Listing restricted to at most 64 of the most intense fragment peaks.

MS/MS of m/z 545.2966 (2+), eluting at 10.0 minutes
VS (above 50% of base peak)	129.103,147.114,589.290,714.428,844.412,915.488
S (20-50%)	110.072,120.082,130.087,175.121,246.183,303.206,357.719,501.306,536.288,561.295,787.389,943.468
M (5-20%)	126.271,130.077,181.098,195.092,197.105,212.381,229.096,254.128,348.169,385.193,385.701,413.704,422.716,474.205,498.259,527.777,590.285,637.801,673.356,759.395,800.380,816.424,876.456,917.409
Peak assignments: y1 +K 147.114 | y2 +V 246.183 | y3 +G 303.206 | y5 +PT 501.306 | y10 876.456 | b5 385.193 | b7 +GF 589.290 | b9 +PT 787.389 | b10 +G 844.412 | b10^2 422.716 | b11 +V 943.468 | y1-18 129.103 | y1-17 130.087 | b2-17 197.105 | b3-17 254.128 | b10-18^2 413.704 | a7 561.295 | a9 759.395 | a11 915.488 | prec-18^2 536.288 | internal GGGG 229.096 | imm. F 120.082
Proposed sequence: GRGGGGFPTGVK (near certain, 99%)
Calculated monoisotopic mass: 1088.5727 Da; Matched intensity: 71%; Backbone bonds with an ion: 6 of 11; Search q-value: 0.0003; Order not shown by the fragments: G1-R2, G6-F7, P8-T9

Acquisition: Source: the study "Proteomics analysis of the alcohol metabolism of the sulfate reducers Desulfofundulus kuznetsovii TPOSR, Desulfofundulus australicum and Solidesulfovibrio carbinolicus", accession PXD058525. Label-free proteomics of sulfate-reducing bacteria grown on different alcohols as electron donors, with lactate as a non-alcohol control, to identify the alcohol dehydrogenases and aldehyde oxidoreductases used. Desulfofundulus kuznetsovii TPOSR was grown on methanol, ethanol, propanediols, butanol, pentanol and heptanol, with and without cobalt and vitamin B12. Desulfofundulus australicum and Solidesulfovibrio carbinolicus were grown on methanol, ethanol and lactate, in biological triplicates. Recorded for this sample: material: cells; genotype: wild type; treatment: electron donor: ethanol; dose: 20 mM; medium: sulfate basal medium with cobalt and vitamin B12; time: mid-exponential phase. Cleaved with trypsin. Fragment spectra were generated by HCD and measured on Orbitrap Exploris 480.